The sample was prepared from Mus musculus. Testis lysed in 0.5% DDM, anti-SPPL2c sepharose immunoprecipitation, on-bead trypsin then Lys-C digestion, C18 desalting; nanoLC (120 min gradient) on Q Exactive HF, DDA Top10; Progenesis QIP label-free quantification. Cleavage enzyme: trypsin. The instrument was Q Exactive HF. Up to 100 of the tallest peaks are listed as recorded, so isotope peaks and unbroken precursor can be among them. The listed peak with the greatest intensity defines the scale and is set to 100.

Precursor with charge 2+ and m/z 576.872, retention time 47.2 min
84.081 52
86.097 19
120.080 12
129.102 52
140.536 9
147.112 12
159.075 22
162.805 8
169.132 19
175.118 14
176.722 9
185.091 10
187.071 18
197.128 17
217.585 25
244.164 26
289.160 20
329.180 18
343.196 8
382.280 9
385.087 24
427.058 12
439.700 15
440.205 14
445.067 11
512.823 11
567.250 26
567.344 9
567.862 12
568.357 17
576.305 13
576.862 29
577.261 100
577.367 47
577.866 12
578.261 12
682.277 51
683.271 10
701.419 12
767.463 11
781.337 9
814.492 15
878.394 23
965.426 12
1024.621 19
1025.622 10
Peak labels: y1 147.112, y2 244.164, y6 701.419, y7 814.492, y9 1024.621, y9^2 512.823, b5 567.344, y1-H2O 129.102, parent-H2O^2 567.862, parent-NH3^2 568.357, parent^2 576.862, Imm-K-NH3 84.081, Imm-L/I 86.097, y9+i 1025.622
Possible peptides:
1. KPIIDITKPK (confidence 99%)
Elemental formula: C54H97N13O14 | Protein: Leucine zipper transcription factor-like protein 1 (Lztfl1, Q9JHQ5) | Organism: Mus musculus | Order not fixed by the main ion series: P2-I3, I6-K8
Likely interfering peptide: GESPVDYDGGR, 2+, precursor 576.25. Ions: y1 175.118, b2 187.071, y3 289.160, y5 567.250, y6 682.277, y7 781.337, y8 878.394, y9 965.426